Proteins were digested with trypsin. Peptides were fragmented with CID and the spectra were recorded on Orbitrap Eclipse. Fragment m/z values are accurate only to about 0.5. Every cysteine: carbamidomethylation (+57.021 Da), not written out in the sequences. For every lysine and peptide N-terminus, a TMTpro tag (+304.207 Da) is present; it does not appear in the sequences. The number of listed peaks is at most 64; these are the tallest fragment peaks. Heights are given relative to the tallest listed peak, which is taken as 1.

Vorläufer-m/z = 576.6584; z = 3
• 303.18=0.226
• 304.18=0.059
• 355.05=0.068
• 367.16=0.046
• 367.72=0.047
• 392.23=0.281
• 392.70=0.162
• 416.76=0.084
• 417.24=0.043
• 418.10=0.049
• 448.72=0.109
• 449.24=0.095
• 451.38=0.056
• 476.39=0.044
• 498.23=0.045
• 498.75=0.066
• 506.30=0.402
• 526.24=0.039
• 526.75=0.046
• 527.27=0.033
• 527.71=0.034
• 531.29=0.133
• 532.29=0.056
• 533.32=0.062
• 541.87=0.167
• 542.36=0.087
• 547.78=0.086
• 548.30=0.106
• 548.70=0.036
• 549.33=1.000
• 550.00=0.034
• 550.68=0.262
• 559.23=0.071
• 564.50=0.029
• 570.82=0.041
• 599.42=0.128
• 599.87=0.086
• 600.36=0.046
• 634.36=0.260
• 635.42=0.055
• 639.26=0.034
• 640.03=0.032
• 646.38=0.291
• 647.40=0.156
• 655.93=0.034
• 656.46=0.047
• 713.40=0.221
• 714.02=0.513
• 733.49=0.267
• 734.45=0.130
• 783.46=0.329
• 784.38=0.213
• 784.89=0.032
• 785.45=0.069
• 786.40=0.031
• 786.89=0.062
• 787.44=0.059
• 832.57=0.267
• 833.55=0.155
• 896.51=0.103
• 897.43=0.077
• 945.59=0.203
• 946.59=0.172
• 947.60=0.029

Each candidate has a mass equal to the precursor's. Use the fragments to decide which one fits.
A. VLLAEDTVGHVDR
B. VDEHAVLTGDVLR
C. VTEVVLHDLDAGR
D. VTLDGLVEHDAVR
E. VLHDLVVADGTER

VTEVVLHDLDAGR, labeled C. Ion matches (b and y): 6 for A, 2 for B, 18 for C, 2 for D and 3 for E.

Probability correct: 0.99
Peak annotations:
303.18  y(3)
531.29  y(5)
646.38  y(6)
783.46  y(7)
392.23  y(7)++
896.51  y(8)
448.72  y(8)++
548.30  y(10)++
634.36  b(3)
733.49  b(4)
832.57  b(5)
945.59  b(6)
541.87  b(7)++
599.42  b(8)++
655.93  b(9)++
713.40  b(10)++
532.29  y(5) M+1
635.42  b(3) M+1
647.40  y(6) M+1
734.45  b(4) M+1
784.38  y(7) M+1
833.55  b(5) M+1